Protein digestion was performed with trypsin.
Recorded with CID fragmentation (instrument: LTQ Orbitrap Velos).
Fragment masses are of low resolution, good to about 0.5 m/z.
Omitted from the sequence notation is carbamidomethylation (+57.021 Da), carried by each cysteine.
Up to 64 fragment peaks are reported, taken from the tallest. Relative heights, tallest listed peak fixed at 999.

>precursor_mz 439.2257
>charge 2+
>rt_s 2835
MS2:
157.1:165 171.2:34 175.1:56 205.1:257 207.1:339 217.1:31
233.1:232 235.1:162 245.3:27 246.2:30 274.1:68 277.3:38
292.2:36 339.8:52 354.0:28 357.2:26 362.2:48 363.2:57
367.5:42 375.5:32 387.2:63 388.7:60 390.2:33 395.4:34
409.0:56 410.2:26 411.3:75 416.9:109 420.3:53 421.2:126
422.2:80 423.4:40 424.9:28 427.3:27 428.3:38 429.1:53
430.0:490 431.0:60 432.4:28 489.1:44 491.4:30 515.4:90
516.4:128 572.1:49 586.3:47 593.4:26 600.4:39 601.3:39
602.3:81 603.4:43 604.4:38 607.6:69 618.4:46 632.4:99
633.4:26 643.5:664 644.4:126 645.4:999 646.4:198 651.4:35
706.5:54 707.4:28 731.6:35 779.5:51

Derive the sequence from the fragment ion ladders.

Converting the precursor at m/z 439.2257 (2+) to neutral mass gives 876.437 Da.

Reading the y ions from the C-terminus, with water plus a proton (19.018) as the start:
y1 175.1: +156.1 = R
y2 274.1: +99.0 = V
y3 387.2: +113.1 = L/I
y4 516.4: +129.2 = E
y5 645.4: +129.0 = E
Remainder from the last y ion to MH+: 232.0 = a gap, perhaps M + T

Beginning at a proton (1.007), read the b ions from the N-terminus:
b2 233.1: +232.1 = a gap, perhaps M + T
b3 362.2: +129.1 = E

Together the steps give (232.1 Da)EELVR, with each open stretch written as its mass. L stands for leucine or isoleucine, which have the same mass.

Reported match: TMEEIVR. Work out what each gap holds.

232.1: TM, 232.088 by calculation
The peptide's calculated mass is 876.438 Da.

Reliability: 98%
Ions assigned: [(157.1, "y1-18"), (175.1, "y1"), (205.1, "a2"), (233.1, "b2"), (274.1, "y2"), (362.2, "b3"), (387.2, "y3"), (430.0, "prec-18(2+)"), (516.4, "y4"), (586.3, "b5-18"), (645.4, "y5"), (646.4, "y5 isotope")]